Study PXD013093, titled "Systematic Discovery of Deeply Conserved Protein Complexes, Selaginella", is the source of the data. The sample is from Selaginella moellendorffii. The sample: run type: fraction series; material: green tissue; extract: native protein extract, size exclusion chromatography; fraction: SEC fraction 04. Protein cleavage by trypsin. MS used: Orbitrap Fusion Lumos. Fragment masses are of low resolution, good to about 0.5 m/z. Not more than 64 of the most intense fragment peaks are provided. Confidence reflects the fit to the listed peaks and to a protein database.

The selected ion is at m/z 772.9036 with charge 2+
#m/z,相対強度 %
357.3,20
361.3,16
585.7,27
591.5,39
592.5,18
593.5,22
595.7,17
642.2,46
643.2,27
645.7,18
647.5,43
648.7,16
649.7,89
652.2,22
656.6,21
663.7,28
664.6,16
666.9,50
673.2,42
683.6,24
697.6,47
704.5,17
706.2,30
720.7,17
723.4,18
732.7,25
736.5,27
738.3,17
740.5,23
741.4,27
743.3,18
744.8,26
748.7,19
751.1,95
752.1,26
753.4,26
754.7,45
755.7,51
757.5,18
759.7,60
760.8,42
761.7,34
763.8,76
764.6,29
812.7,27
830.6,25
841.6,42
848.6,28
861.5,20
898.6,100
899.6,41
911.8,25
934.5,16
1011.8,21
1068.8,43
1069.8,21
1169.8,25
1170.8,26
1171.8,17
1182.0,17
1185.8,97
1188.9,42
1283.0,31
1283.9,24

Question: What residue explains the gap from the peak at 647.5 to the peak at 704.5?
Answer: The residue matching the gap of 57.0 is glycine (G), residue mass 57.0.

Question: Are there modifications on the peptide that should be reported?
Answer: No, none.

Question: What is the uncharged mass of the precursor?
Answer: From (m/z − 1.00728) × 2 we get 1543.793 Da.

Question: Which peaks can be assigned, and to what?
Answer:
mz,ion
357.3,y3+
697.6,y6+
841.6,y8+
898.6,y9+
1011.8,y10+
1068.8,y11+
1182.0,y12+
591.5,y12++
673.2,y13++
647.5,b6+
704.5,b7+
848.6,b9+
1188.9,b12+
830.6,b9-H2O+
1170.8,b12-H2O+
763.8,p-H2O++
648.7,b6+ M+1
899.6,y9+ M+1
1069.8,y11+ M+1
1171.8,b12-H2O+ M+1

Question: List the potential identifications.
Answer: AEYLGLGGSPDQPLK
Confidence: confident

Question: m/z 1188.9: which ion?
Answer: m/z 1188.9 is assigned as b12+, that is, the first 12 residues (AEYLGLGGSPDQ), charge 1+.

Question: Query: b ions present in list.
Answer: b6, b7, b9 and b12.

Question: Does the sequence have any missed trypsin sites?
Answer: The peptide contains none.

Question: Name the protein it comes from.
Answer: L-ascorbate peroxidase (SELMODRAFT_85469, D8R6L3), residues 362 to 376.